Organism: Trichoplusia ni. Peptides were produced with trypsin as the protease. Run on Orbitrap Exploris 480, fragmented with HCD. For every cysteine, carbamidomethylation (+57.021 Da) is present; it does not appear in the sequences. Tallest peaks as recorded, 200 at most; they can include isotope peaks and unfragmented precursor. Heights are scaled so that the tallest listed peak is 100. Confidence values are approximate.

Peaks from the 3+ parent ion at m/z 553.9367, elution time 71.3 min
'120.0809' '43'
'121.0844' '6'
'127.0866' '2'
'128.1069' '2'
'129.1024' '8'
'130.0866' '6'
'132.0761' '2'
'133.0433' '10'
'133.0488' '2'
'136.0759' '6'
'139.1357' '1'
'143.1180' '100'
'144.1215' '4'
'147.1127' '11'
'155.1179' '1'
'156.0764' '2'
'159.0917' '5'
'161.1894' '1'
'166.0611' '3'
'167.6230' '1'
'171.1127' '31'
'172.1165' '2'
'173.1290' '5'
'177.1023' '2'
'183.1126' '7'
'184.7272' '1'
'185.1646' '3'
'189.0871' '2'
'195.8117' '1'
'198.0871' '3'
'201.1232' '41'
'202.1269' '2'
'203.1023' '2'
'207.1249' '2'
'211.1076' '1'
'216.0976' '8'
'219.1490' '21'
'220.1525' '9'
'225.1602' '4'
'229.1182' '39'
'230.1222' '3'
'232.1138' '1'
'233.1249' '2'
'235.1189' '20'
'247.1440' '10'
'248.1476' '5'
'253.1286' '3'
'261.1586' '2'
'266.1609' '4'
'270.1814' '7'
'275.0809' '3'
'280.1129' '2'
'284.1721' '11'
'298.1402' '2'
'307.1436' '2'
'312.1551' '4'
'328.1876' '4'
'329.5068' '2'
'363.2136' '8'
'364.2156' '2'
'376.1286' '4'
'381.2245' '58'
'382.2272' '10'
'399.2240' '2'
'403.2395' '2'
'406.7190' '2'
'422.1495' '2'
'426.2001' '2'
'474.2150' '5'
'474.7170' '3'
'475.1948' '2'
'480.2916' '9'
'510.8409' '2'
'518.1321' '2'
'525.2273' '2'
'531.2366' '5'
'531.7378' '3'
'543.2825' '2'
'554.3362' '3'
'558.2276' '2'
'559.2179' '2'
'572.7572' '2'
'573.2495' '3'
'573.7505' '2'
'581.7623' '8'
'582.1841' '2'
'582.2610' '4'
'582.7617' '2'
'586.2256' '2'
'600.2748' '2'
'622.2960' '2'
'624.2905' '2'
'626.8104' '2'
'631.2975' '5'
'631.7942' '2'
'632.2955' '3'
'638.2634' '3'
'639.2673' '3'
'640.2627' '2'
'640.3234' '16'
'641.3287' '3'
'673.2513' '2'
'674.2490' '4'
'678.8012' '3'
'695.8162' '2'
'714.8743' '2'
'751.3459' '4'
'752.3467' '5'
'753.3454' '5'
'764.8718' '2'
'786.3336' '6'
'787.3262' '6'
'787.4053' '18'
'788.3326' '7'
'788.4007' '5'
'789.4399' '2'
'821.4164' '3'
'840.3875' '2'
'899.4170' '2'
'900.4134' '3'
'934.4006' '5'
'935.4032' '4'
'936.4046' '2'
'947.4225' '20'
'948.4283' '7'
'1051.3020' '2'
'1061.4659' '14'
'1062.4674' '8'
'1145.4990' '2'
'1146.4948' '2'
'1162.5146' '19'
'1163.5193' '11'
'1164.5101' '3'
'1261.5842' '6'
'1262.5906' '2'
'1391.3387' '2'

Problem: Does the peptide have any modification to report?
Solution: None to report.

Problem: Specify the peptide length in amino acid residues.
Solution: 14 amino acid residues.

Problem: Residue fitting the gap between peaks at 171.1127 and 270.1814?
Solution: They sit 99.0687 apart, and that matches valine (V) (residue mass 99.0684).

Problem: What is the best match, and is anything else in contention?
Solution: GIVEVTNCFCVPHK, 99%

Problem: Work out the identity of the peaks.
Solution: y1 at 147.1127, y2 at 284.1721, y3 at 381.2245, y4 at 480.2916, y5 at 640.3234, y7 at 947.4225, y7^2+ at 474.2150, y8 at 1061.4659, y8^2+ at 531.2366, y9 at 1162.5146, y9^2+ at 581.7623, y10 at 1261.5842, y10^2+ at 631.2975, y11^2+ at 695.8162, b2 at 171.1127, b3 at 270.1814, b4 at 399.2240, y1-H2O at 129.1024, y1-NH3 at 130.0866, y2-H2O at 266.1609, y3-H2O at 363.2136, y5-NH3^2+ at 312.1551, y9-H2O^2+ at 572.7572, y9-NH3^2+ at 573.2495, a2 at 143.1180, internal VT-CO at 173.1290, internal VT-H2O at 183.1126, internal TN-H2O at 198.0871, internal VT at 201.1232, internal PH-CO at 207.1249, internal VE-H2O at 211.1076, internal TN at 216.0976, internal VE at 229.1182, internal PH at 235.1189, internal NC at 275.0809, internal VEV at 328.1876, internal TNC at 376.1286, internal NCF at 422.1495, internal VTNC at 475.1948, internal NCFC at 582.1841, Imm-F at 120.0809, Imm-C(cam) at 133.0433, Imm-F 13C at 121.0844, a2 13C at 144.1215, b2 13C at 172.1165, internal VT 13C at 202.1269, internal VE 13C at 230.1222, y3-H2O 13C at 364.2156, y3 13C at 382.2272, y7^2+ 13C at 474.7170, y8^2+ 13C at 531.7378, y9-NH3^2+ 13C at 573.7505, y9^2+ 13C at 582.2610, y9^2+ 13C2 at 582.7617, y10^2+ 13C at 631.7942, y10^2+ 13C2 at 632.2955, y5 13C at 641.3287, y7 13C at 948.4283, y8 13C at 1062.4674, y9 13C at 1163.5193, y10 13C at 1262.5906

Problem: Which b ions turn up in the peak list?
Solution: b2, b3 and b4.

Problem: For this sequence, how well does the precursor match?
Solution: Calculated m/z 553.9376 implies an error of -1.6 ppm.